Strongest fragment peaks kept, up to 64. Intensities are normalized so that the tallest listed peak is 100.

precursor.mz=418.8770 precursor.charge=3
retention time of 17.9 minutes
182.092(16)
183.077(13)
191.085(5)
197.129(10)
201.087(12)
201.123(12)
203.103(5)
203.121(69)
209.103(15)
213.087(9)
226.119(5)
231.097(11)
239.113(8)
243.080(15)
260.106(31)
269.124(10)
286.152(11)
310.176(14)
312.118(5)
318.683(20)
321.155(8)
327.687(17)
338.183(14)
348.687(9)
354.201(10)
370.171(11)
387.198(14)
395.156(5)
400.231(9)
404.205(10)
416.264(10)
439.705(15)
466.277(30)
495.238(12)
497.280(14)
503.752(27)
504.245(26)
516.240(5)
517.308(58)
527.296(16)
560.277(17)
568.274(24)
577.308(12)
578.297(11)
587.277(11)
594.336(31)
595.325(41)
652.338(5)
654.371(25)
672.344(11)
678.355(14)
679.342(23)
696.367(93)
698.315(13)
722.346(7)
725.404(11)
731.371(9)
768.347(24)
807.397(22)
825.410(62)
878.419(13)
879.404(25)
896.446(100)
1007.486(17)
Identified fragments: 310.176 is y2, 466.277 is y3, 595.325 is y4, 696.367 is y5, 348.687 is y5^2, 825.410 is y6, 896.446 is y7, 577.308 is y4-H2O, 578.297 is y4-NH3, 678.355 is y5-H2O, 679.342 is y5-NH3, 807.397 is y6-H2O, 404.205 is y6-H2O^2, 1007.486 is y8-NH3, 503.752 is y8-H2O^2, 504.245 is y8-NH3^2, 203.121 is a2, 183.077 is int. AE-H2O, 201.087 is int. AE, 203.103 is int. ET-CO, 213.087 is int. ET-H2O, 231.097 is int. ET, 260.106 is int. MQ, 286.152 is int. ER, 387.198 is int. TER, 516.240 is int. ETER
Potential peptides:
* VMQAETERYK, probability 99%
Calculated monoisotopic mass: 1253.6074 Da
Mass error: +1.4 ppm
Intensity explained: 56%
Bond coverage: 6 of 9
Protein: Uncharacterized protein (LMXM_36_5340, E9ATW8)
Residues: 229-238
Organism: Leishmania mexicana
Residues the ladder does not order: V1-Q3, Y9-K10

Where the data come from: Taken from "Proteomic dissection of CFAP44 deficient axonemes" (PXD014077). Sample source (organism): Leishmania mexicana MHOM/GT/2001/U1103. Conditions of this sample: strain: MHOM/GT/2001/U1103 Cas9 T7; material: flagellar skeletons (axonemes) of promastigotes; genotype: parental (Cas9 T7); extract: detergent- and salt-insoluble flagellar skeleton fraction. Digestion was done with trypsin. MS instrument: Q Exactive | fragmentation: HCD.